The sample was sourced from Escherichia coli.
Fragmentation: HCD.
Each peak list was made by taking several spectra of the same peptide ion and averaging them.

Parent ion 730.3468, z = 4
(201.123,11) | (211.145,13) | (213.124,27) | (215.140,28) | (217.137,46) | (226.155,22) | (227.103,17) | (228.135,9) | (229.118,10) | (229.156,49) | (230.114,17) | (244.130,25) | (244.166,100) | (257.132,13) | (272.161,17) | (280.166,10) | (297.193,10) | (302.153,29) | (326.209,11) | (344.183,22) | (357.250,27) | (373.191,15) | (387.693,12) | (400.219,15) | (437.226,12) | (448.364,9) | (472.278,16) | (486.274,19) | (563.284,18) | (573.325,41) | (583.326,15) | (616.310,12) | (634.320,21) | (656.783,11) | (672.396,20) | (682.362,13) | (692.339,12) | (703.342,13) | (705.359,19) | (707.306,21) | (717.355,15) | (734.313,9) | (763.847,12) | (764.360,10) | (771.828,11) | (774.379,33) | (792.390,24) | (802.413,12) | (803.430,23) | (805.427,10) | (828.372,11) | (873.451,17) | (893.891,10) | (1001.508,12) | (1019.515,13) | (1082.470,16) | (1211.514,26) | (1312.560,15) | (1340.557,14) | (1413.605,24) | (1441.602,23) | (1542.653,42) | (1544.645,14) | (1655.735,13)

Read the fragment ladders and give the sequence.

Precursor m/z 730.3468, charge 4+, neutral mass 2917.358 Da.

y ladder, starting at 19.018 for water plus a proton, read from the C-terminus:
y2 244.166: +225.148 = a gap consistent with K + P
y3 357.250: +113.084 = L/I
y4 472.278: +115.028 = D
y5 573.325: +101.047 = T
y6 672.396: +99.071 = V
y7 803.430: +131.034 = M
y8 1211.514: +408.084 = C(+305.07)
y9 1340.557: +129.043 = E
y10 1441.602: +101.045 = T
y11 1542.653: +101.051 = T
y12 1655.735: +113.082 = L/I
Taking the last y ion from MH+ leaves 1262.63 = an open gap

b ladder, read from the N-terminal end, beginning with a proton (1.007):
b 272.161: +271.154 = an open gap
b 400.219: +128.058 = Q
b 563.284: +163.065 = Y
b 634.320: +71.036 = A
b 705.359: +71.039 = A
b 792.390: +87.031 = S
b 1019.515: +227.125 = a gap consistent with A + R, or L/I + N, or Q + V

b 1019.515 plus y 1655.735 differs from the neutral mass plus two protons by 244.12 = a gap consistent with F + P, or L/I + M

Combined: <271.154>QYAAS<227.125><244.12>LTTEC[Glutathione]MVTDL<225.148>. These steps give only the mass of each gap. L = Leu or Ile.

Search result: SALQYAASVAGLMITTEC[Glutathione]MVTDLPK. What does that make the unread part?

271.154: SAL, 271.153 by calculation
227.125: VAG, 227.127 by calculation
244.12: LM, 244.125 by calculation
225.148: PK, 225.148 by calculation
Its calculated mass is 2917.358 Da, and the precursor gives 2917.358.

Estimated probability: 99%
Ion assignments: {"201.123": "int VT", "211.145": "int LP", "215.140": "int IT", "226.155": "y2-H2O", "228.135": "int VAG", "229.118": "int DL", "230.114": "int AAS", "244.166": "y2", "272.161": "b3", "302.153": "int GLM", "357.250": "y3", "373.191": "int AGLM", "400.219": "b4", "472.278": "y4", "563.284": "b5", "573.325": "y5", "616.310": "b6-H2O", "634.320": "b6", "672.396": "y6", "705.359": "b7", "771.828": "y11(2+)", "774.379": "b8-H2O", "792.390": "b8", "803.430": "y7", "828.372": "y12(2+)", "873.451": "b9-H2O", "893.891": "y13(2+)", "1001.508": "b11-H2O", "1019.515": "b11", "1211.514": "y8", "1340.557": "y9", "1441.602": "y10", "1542.653": "y11", "1655.735": "y12"}